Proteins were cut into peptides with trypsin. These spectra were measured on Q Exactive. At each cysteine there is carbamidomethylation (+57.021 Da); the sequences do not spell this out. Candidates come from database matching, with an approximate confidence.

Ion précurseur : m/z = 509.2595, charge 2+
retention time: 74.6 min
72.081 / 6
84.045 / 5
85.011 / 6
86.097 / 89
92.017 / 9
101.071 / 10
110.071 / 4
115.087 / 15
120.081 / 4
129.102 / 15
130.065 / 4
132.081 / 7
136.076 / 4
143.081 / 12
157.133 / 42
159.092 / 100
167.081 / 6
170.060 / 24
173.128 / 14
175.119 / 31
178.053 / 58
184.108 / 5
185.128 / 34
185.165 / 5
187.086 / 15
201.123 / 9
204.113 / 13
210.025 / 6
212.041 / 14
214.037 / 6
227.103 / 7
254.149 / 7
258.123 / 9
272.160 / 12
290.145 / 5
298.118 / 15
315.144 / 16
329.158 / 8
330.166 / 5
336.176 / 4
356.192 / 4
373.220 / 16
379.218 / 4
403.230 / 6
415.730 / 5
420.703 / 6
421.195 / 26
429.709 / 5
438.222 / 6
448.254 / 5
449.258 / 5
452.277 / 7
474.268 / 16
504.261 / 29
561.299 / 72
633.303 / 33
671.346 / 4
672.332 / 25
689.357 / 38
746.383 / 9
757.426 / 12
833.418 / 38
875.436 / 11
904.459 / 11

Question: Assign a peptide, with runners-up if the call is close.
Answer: AAWQSALDR (confidence 99%)

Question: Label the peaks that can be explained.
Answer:
175.12,y(1) +R
290.15,y(2) +D
403.23,y(3) +L
474.27,y(4) +A
561.30,y(5) +S
689.36,y(6) +Q
875.44,y(7) +W
438.22,y(7)²⁺
143.08,b(2) +AA
329.16,b(3) +W
671.35,y(6)-H2O
672.33,y(6)-NH3
336.18,y(6)-H2O²⁺
429.71,y(7)-NH3²⁺
115.09,a(2)
258.12,int(AW)
315.14,int(WQ)
84.05,Q-NH3 immonium
86.10,L/I immonium
101.07,Q immonium
159.09,W immonium
Looks chimeric with: LASLEMPTR, charge 2, m/z 509.27; its peaks: b(2) 185.13, b(3) 272.16, y(3) 373.22, y(4) 504.26, y(5) 633.30, y(6) 746.38, y(7) 833.42, y(8) 904.46